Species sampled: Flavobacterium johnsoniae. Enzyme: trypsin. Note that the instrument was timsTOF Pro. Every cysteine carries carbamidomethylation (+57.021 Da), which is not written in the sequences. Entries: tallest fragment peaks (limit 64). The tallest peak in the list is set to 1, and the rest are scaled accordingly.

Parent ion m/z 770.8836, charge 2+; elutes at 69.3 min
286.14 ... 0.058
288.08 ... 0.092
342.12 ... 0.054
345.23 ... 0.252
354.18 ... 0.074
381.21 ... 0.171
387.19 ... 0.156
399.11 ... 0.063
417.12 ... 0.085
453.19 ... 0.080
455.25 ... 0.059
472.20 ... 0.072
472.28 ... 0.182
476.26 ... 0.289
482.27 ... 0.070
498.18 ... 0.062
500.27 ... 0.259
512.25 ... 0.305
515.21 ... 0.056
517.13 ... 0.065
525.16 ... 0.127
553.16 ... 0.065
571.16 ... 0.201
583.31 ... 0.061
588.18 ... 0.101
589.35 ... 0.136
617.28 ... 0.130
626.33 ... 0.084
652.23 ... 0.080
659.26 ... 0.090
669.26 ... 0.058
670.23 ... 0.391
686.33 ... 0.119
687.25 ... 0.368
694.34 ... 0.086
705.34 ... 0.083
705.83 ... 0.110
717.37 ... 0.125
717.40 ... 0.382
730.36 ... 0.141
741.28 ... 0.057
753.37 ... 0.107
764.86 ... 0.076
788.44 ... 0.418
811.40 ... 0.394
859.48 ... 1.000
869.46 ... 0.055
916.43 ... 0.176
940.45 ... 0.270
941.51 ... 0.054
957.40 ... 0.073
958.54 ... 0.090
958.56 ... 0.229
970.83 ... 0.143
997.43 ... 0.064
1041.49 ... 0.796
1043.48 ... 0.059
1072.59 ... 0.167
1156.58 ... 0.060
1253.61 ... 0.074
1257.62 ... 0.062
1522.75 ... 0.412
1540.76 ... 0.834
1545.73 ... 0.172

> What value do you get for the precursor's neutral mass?
By the relation M = (m/z − 1.00728) × 2, M is 1539.753 Da.

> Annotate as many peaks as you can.
381.21 y3 | 512.25 y4 | 811.40 y7 | 940.45 y8 | 1041.49 y9 | 286.14 b3 | 387.19 b4 | 500.27 b5 | 730.36 b7 | 916.43 b9 | 705.34 y13-H2O(2+) | 705.83 y13-NH3(2+) | 583.31 b6-H2O | 472.28 a5 | 1540.76 p

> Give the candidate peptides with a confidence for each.
#1 IGDTLTEGEIMSFK (0.99)